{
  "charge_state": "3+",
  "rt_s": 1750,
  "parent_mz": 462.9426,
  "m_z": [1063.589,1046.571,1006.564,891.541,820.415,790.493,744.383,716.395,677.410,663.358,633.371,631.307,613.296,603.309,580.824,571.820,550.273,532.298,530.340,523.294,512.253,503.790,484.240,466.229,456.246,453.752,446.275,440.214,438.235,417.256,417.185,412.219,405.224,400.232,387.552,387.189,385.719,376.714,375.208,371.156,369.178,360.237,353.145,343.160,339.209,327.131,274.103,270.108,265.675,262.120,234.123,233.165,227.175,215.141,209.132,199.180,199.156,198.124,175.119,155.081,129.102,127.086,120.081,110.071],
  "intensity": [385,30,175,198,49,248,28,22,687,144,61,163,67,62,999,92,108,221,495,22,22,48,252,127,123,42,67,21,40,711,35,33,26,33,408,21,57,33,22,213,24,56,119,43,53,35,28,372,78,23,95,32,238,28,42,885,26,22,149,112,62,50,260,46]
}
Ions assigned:
m/z 175.119: y1+
m/z 360.237: y3+
m/z 417.256: y4+
m/z 209.132: y4++
m/z 530.340: y5+
m/z 265.675: y5++
m/z 677.410: y6+
m/z 339.209: y6++
m/z 790.493: y7+
m/z 891.541: y8+
m/z 446.275: y8++
m/z 1006.564: y9+
m/z 503.790: y9++
m/z 1063.589: y10+
m/z 532.298: y10++
m/z 580.824: y11++
m/z 387.552: y11+++
m/z 227.175: b2+
m/z 400.232: y4-NH3+
m/z 1046.571: y10-NH3+
m/z 523.294: y10-H2O++
m/z 571.820: y11-H2O++
m/z 199.180: a2+
m/z 127.086: PG-CO internal
m/z 155.081: PG internal
m/z 215.141: TL internal
m/z 270.108: PGD internal
m/z 274.103: GDT internal
m/z 371.156: PGDT internal
m/z 387.189: GDTL internal
m/z 484.240: PGDTL internal
m/z 631.307: PGDTLF internal
m/z 120.081: Imm-F
Candidate peptides:
  IIPGDTLFLGGKR: high, 99%
Calculated monoisotopic mass: 1385.8031 Da
Precursor error: +2.1 ppm
Bonds covered: 10 of 12
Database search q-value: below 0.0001
Protein match: CHASE2 domain-containing protein (Amuc_1698, B2UM72)
Species: Akkermansia muciniphila
Order taken from the database: G11-K12

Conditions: This one is from Akkermansia muciniphila ATCC BAA-835. Experimental condition: strain: MucT (ATCC BAA-835); material: cells; medium: basal medium; treatment: vehicle control; time: 21 h. Proteins were proteolysed with trypsin. The instrument was Orbitrap Exploris 480, and the fragmentation method was HCD.